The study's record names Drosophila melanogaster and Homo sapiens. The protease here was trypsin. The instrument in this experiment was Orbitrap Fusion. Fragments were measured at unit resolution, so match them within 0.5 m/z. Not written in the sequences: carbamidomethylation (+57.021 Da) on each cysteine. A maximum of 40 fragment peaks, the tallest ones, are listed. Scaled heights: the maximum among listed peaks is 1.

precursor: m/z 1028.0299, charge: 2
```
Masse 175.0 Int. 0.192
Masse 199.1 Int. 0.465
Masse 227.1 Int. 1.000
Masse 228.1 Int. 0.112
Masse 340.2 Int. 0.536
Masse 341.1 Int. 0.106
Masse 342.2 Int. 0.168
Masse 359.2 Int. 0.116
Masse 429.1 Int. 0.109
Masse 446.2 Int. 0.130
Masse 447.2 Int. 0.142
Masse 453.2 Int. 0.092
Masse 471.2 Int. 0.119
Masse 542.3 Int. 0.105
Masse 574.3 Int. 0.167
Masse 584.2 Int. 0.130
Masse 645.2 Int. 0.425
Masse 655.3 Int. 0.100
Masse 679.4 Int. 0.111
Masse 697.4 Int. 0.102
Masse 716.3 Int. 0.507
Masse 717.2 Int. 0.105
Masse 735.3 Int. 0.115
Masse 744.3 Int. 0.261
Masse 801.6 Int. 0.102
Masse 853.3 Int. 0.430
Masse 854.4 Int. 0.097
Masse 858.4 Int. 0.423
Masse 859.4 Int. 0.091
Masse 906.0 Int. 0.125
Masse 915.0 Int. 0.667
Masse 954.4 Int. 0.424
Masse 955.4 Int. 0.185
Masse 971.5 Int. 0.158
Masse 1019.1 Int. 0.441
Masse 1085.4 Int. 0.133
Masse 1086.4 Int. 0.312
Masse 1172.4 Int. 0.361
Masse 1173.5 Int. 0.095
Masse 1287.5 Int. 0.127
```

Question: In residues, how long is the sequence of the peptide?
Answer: 19 residues long.

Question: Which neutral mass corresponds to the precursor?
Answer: It is 2054.045 Da, since (m/z − 1.00728) × 2 gives that value.

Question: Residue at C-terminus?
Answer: It is arginine (R).

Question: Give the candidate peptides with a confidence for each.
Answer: IIILDEADSMTHAAQSALR
ID confidence: very strong

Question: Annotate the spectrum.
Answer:
mz,ion
175.0,y1
359.2,y3
446.2,y4
574.3,y5
645.2,y6
716.3,y7
853.3,y8
954.4,y9
1085.4,y10
1172.4,y11
1287.5,y12
744.3,y14 2+
858.4,y16 2+
915.0,y17 2+
971.5,y18 2+
227.1,b2
340.2,b3
453.2,b4
697.4,b6
342.2,y3-NH3
429.1,y4-NH3
735.3,y14-H2O 2+
906.0,y17-H2O 2+
199.1,a2
1019.1,parent-H2O 2+
717.2,y7 M+1
854.4,y8 M+1
955.4,y9 M+1
1173.5,y11 M+1